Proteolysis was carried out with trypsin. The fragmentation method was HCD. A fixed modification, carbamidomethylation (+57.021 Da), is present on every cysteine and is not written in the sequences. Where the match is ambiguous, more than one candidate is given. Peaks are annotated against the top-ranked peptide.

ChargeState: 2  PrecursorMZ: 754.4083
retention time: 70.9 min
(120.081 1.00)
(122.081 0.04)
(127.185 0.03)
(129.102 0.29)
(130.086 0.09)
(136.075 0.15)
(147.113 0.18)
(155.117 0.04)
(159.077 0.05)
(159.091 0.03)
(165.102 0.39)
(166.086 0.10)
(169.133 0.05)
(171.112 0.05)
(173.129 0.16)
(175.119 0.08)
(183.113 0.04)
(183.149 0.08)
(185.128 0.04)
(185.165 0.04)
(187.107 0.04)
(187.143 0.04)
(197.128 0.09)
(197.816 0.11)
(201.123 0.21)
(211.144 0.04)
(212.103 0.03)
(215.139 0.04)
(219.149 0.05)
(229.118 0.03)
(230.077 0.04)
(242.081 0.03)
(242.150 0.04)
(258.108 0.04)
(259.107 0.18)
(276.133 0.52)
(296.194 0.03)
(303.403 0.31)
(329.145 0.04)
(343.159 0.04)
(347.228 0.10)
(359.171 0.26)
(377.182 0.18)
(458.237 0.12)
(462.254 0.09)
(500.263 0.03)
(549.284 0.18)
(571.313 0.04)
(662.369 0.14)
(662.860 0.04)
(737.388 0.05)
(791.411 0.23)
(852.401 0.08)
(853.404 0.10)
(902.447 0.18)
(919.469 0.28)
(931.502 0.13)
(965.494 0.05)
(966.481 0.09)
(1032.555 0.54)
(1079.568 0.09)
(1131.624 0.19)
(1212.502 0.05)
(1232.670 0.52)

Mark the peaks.
147.113  y1 +K
347.228  y3 +SI
462.254  y4 +D
549.284  y5 +S
662.369  y6 +I
791.411  y7 +E
919.469  y8 +Q
1032.555  y9 +L
1131.624  y10 +V
1232.670  y11 +T
276.133  b2 +FQ
377.182  b3 +T
129.102  y1-H2O
130.086  y1-NH3
902.447  y8-NH3
259.107  b2-NH3
359.171  b3-H2O
458.237  b4-H2O
173.129  TV-CO internal
183.113  TV-H2O internal
201.123  TV internal
242.150  LQ internal
258.108  QE internal
120.081  immonium F

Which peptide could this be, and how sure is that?
FQTVLQEISDSIK
Estimated confidence: 99%
Next best: none close

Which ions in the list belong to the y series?
y1, y3, y4, y5, y6, y7, y8, y9, y10 and y11.

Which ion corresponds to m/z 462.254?
m/z: 462.254 | Ion: y4 | Description: the last 4 residues (DSIK), charge 1+